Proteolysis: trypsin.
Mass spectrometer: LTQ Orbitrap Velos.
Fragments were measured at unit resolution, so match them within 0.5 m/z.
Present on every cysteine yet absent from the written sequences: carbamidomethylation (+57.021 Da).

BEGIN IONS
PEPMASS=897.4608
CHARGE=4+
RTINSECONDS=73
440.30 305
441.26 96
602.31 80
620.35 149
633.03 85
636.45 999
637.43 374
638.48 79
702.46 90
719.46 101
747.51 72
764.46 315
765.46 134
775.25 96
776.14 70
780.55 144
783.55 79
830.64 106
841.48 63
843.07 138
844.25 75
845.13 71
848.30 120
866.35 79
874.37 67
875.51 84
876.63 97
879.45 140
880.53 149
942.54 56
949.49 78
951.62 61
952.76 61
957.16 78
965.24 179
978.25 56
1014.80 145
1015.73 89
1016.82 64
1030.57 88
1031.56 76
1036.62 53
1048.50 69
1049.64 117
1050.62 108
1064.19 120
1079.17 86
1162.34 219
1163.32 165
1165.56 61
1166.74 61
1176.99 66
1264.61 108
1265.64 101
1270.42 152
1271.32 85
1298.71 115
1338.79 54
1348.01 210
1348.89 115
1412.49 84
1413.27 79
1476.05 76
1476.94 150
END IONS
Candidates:
1. FTNSAVVETVDTPVVVDEPRPVENVEQPVPAPR [very high, 99%]
PTMs: none
Elemental formula: C158H252N42O53
Calculated mass: 3585.8315 Da
Precursor mass error: -4.8 ppm
Matched intensity: 65%
Bond coverage: 14 of 32
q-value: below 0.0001
Observed mass: 3585.814 Da
Matched peaks:
636.45: y6
637.43: y6 13C
764.46: y7
440.30: y4
1162.34: y21^2
1348.01: b25^2
965.24: y17^2
1270.42: y23^2
620.35: b6
880.53: y24^3
1014.80: y18^2
780.55: b15^2
843.07: y15^2
765.46: y7 13C
848.30: b8
1064.19: y19^2
1264.61: b12
1265.64: b12 13C
719.46: b7
441.26: y4 13C
775.25: y21^3
702.46: b7-NH3
1030.57: b10-H2O
633.03: b12^2
875.51: y8-H2O
1412.49: b26^2
602.31: b6-H2O
949.49: b9
747.51: y7-NH3
1048.50: b10
1338.79: b25-H2O^2